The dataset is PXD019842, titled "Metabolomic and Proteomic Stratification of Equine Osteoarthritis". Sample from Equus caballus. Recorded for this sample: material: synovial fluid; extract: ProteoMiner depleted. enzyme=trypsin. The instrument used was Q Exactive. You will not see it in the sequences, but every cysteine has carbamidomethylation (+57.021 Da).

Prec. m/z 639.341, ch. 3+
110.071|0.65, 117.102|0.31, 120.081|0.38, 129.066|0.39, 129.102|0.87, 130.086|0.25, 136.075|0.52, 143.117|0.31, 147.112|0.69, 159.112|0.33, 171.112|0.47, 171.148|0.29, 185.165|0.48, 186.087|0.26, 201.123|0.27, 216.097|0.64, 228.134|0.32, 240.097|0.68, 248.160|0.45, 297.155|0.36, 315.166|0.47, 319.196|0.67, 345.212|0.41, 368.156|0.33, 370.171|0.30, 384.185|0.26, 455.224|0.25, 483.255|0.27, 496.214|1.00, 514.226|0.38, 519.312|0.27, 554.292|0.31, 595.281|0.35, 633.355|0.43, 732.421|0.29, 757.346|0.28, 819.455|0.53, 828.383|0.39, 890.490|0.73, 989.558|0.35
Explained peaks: 147.112 y1 | 248.160 y2 | 319.196 y3 | 519.312 y5 | 633.355 y6 | 732.421 y7 | 819.455 y8 | 890.490 y9 | 989.558 y10 | 514.226 b5 | 757.346 b8 | 828.383 b9 | 129.102 y1-18 | 130.086 y1-17 | 201.123 y4-17^2+ | 240.097 b2-18 | 496.214 b5-18 | 595.281 b6-18 | 129.066 int GA | 143.117 int AV-28 | 171.112 int AV | 186.087 int AN | 216.097 int NT | 228.134 int GAV | 297.155 int VNT-18 | 315.166 int VNT
Putative peptide: EQANAVSGAVVASVNTVATK
P(correct): 0.99
Formula: C80H138N24O30
Calculated mass: 1915.0011 Da
Share of listed intensity explained: 70%
Bond coverage: 12 of 19
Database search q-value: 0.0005
Protein's organism: Equus caballus
Observed mass: 1915.001 Da
Stretches of unproven order: E1-A5, V6-G8, T16-V17